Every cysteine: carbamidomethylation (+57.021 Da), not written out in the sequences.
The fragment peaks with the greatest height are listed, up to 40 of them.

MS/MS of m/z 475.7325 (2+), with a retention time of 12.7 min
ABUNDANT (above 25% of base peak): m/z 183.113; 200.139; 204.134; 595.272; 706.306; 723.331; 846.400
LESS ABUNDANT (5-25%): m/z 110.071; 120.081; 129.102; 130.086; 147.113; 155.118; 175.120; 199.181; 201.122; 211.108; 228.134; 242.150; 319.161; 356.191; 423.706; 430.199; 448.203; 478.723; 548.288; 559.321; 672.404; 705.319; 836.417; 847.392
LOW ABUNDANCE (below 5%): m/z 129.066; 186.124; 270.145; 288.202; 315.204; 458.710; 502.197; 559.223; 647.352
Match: NLQFEDGK
ID confidence: 99%
Theoretical neutral mass: 949.4505 Da | Mass error: -0.1 ppm | Share of listed intensity explained: 65% | Bond coverage: 7 of 7 | Order not shown by the fragments: none
Peak assignments:
| m/z | ion |
|---|---|
| 120.08 | immonium F |
| 129.10 | y1-H2O |
| 130.09 | y1-NH3 |
| 147.11 | y1 |
| 186.12 | y2-H2O |
| 200.14 | a2 |
| 204.13 | y2 |
| 211.11 | b2-NH3 |
| 228.13 | b2 |
| 242.15 | internal LQ |
| 319.16 | y3 |
| 356.19 | b3 |
| 448.20 | y4 |
| 595.27 | y5 |
| 705.32 | y6-H2O |
| 706.31 | y6-NH3 |
| 723.33 | y6 |
| 836.42 | y7 |

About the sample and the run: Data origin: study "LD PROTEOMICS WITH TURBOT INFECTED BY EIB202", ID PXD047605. Sample from Scophthalmus maximus. Sample conditions: material: liver lipid droplets; time: 48 hours post-injection; treatment: PBS injection (control). Digestion protease: trypsin. Instrument: Q Exactive HF, HCD.